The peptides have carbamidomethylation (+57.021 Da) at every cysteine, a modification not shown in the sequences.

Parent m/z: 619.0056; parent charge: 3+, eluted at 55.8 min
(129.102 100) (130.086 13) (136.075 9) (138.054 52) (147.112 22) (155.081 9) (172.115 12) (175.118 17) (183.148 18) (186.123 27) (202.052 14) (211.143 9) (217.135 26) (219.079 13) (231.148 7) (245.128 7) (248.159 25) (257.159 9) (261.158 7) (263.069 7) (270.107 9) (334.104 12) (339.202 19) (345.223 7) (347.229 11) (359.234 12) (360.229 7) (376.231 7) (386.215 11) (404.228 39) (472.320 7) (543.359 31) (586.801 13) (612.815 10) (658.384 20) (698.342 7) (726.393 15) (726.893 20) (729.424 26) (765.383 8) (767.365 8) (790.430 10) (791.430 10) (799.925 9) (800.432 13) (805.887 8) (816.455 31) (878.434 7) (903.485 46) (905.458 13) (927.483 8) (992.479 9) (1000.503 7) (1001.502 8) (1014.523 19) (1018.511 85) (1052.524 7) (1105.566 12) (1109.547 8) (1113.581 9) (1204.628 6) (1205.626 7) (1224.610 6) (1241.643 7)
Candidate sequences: {"AGKFPIQVSHNESLVTK": "99%"}
Modified residues: none | Chemical formula: C83H135N23O25 | Precursor error: -2.7 ppm | Protein: RP-L10Ae (MEDL_15486, A0A8S3R1D1) | Species: Mytilus edulis | Neutral mass: 1853.995 Da
Matched peaks: y1-H2O = 129.10 | b4 = 404.23 | y2 = 248.16 | y1 = 147.11 | y13++ 13C = 726.89 | int. PIQ = 339.20 | y9 = 1014.52 | y13++ = 726.39 | y1-NH3 = 130.09 | y14++ 13C = 800.43 | b4-H2O = 386.22 | y3 = 347.23 | y11-NH3++ = 612.82 | y7 13C = 791.43 | y7 = 790.43 | b3 = 257.16 | y14++ = 799.93 | y10 = 1113.58 | y8 = 927.48 | a4 = 376.23 | y11 = 1241.64 | b13++ = 698.34 | y11-NH3 = 1224.61

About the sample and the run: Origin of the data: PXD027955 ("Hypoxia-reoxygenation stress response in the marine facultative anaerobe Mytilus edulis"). Sample from Mytilus edulis. Experimental condition: material: digestive gland mitochondria; extract: phosphoprotein enrichment; treatment: hypoxia-reoxygenation (10 min anoxia, 15 min reoxygenation). Protease: trypsin. MS instrument: Q Exactive.